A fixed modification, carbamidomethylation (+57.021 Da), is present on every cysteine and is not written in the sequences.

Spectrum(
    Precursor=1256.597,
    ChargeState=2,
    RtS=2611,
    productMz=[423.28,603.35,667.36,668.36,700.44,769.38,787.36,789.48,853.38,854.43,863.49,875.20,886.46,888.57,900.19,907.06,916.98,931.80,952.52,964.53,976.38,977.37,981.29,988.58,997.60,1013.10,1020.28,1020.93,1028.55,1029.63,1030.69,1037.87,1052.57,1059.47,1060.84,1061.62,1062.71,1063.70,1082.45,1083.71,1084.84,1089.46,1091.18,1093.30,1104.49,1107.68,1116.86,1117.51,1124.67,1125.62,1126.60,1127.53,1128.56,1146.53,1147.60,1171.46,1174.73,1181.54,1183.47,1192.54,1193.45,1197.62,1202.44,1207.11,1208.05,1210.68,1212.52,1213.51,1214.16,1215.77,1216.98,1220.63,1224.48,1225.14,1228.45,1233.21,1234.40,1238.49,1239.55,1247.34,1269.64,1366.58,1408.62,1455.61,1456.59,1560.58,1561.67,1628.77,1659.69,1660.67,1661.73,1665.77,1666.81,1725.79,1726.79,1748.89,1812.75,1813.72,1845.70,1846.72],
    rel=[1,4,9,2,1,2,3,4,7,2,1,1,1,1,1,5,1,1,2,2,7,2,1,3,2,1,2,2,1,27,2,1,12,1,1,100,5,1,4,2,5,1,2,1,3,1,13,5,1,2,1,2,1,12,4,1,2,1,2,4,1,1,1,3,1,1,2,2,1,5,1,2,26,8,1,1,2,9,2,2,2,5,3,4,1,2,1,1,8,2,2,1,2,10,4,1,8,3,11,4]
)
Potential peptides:
- VYQPPDSPGYFDGHVWPM[Oxidation]YLK | 90%
Modified residues: oxidation on M18
Elemental formula: C120H162N26O32S
Theoretical neutral mass: 2511.1569 Da
Matched intensity: 52%
Backbone bonds with an ion: 11 of 20
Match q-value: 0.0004
Measured neutral mass: 2511.179 Da
Assignments: 667.36 y5 | 853.38 y6 | 952.52 y7 | 1146.53 y9 | 1408.62 y11 | 1725.79 y14 | 1812.75 y15 | 907.06 y15++ | 1061.62 y18++ | 1125.62 y19++ | 1207.11 y20++ | 787.36 b7 | 1104.49 b10 | 1366.58 b12 | 1560.58 b14 | 1659.69 b15 | 1845.70 b16 | 1183.47 b20++ | 1052.57 y18-H2O++ | 668.36 y5 isotope | 854.43 y6 isotope | 1147.60 y9 isotope | 1561.67 b14 isotope | 1660.67 b15 isotope | 1726.79 y14 isotope | 1813.72 y15 isotope | 1846.72 b16 isotope

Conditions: Sample conditions: run type: standard; material: synthetic tryptic peptide pool. How were the spectra acquired? On Orbitrap Fusion ETD, using CID. Fragment tolerance: 0.5 m/z. These are synthetic peptides, not a digest.